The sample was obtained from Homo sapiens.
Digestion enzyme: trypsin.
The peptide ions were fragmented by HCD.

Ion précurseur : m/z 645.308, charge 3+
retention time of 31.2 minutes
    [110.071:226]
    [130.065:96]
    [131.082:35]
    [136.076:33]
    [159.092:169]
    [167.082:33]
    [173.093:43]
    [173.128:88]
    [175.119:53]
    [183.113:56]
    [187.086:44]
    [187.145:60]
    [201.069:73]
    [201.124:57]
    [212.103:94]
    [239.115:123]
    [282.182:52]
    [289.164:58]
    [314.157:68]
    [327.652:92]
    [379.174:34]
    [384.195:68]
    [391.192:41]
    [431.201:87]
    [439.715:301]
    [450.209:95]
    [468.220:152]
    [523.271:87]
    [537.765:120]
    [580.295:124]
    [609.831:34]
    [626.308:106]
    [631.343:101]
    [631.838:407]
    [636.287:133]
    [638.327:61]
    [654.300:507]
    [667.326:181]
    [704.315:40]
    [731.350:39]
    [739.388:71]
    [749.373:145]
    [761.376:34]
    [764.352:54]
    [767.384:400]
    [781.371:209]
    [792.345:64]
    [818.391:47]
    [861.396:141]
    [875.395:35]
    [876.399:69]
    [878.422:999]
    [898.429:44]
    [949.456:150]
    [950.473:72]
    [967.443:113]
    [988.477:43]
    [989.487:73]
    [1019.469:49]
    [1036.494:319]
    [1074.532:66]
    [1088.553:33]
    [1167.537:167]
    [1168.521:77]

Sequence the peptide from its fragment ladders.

Precursor neutral mass is 1932.902 Da (m/z 645.308, charge state 3+).

From a start of water plus a proton (19.018), the y ions read from the C-terminal end:
y1 175.119: +156.101 = R
y2 289.164: +114.045 = N
y4 523.271: +234.107 = a gap, perhaps A + Y, or F + S, or H + P
y5 580.295: +57.024 = G
y6 667.326: +87.031 = S
y7 781.371: +114.045 = N
y8 878.422: +97.051 = P
y9 949.456: +71.034 = A
y10 1036.494: +87.038 = S
y11 1167.537: +131.043 = M
Whole peptide (MH+) minus the last y ion: 766.37 = an open gap

b ladder from the N-terminus, baseline proton = 1.007:
b2 239.115: +238.108 = a gap, perhaps H + T
b? 468.220: +229.105 = a gap, perhaps Q + T
b? 654.300: +186.080 = W
b? 767.384: +113.084 = L/I
b? 898.429: +131.045 = M

Reading, N- to C-terminus: [gap 238.108][gap 229.105]WLMSAPNSG[gap 234.107]NR (unresolved stretches are given as masses). Mass does not tell L from I, so L stands for either.

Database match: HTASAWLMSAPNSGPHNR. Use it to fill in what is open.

HT weighs 238.107, for the gap of 238.108.
ASA weighs 229.106, for the gap of 229.105.
PH weighs 234.112, for the gap of 234.107.
The whole peptide comes to 1932.901 Da, against 1932.902 measured.

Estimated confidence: 99%
Fragment ions: 110.07 imm. H, 159.09 imm. W, 173.09 internal-TA, 175.12 y1, 212.10 internal-PN, 239.12 b2, 289.16 y2, 327.65 b6^2, 379.17 b4-H2O, 384.20 b7^2, 391.19 y7^2, 431.20 y8-NH3^2, 439.72 y8^2, 450.21 b5-H2O, 468.22 b5, 523.27 y4, 580.30 y5, 626.31 a6, 636.29 b6-H2O, 654.30 b6, 667.33 y6, 739.39 a7, 749.37 b7-H2O, 764.35 y7-NH3, 767.38 b7, 781.37 y7, 861.40 y8-NH3, 878.42 y8, 898.43 b8, 949.46 y9, 967.44 b9-H2O, 1019.47 y10-NH3, 1036.49 y10, 1167.54 y11